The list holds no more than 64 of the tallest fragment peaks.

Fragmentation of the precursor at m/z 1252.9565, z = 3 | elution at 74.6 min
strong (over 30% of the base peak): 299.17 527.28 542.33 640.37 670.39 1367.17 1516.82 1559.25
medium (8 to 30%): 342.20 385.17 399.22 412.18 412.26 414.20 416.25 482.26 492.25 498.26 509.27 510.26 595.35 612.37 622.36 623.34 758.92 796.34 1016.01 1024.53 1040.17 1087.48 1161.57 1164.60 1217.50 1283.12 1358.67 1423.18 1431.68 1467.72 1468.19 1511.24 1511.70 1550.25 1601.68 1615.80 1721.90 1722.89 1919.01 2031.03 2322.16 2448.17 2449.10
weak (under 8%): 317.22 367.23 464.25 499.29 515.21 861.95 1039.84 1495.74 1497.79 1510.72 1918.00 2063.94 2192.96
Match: LDLGQLPSAEPAGADSGFPGASSDPVRPGPQDGAPGAGLK
Estimated probability: 0.90
Monoisotopic mass: 3755.8391 Da
Mass error: +2.3 ppm
Matched intensity: 73%
Backbone bonds with an ion: 15 of 39
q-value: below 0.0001
Taxon: Myxococcus xanthus
Order not shown by the fragments: L1-L3, S8-A9, P11-A12, G13-D15, S16-F18, P19-D24, P25-R27, P28-D32, G33-A34, P35-A37, G38-K40
Peak labels: 317.22 = y3; 542.33 = y6; 670.39 = y8; 1164.60 = y13; 1516.82 = y16; 758.92 = y16²⁺; 2031.03 = y22; 1016.01 = y22²⁺; 2322.16 = y25; 1161.57 = y25²⁺; 1283.12 = y28²⁺; 1367.17 = y30²⁺; 1431.68 = y31²⁺; 1510.72 = y33²⁺; 1559.25 = y34²⁺; 1615.80 = y35²⁺; 342.20 = b3; 399.22 = b4; 527.28 = b5; 640.37 = b6; 1024.53 = b10; 1423.18 = y31-NH3²⁺; 1550.25 = y34-H2O²⁺; 509.27 = b5-H2O; 510.26 = b5-NH3; 622.36 = b6-H2O; 623.34 = b6-NH3; 499.29 = a5; 612.37 = a6; 299.17 = LGQ internal; 385.17 = PSAE internal; 412.18 = PAGAD internal; 412.26 = LGQL internal; 414.20 = DLGQ internal; 515.21 = PGASSD internal

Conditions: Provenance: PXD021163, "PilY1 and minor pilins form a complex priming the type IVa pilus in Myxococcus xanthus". The sample material stems from Myxococcus xanthus DK 1622. Recorded for this sample: strain: DK1622 derivative. The peptides come from proteins digested with trypsin. These spectra were measured on Q Exactive.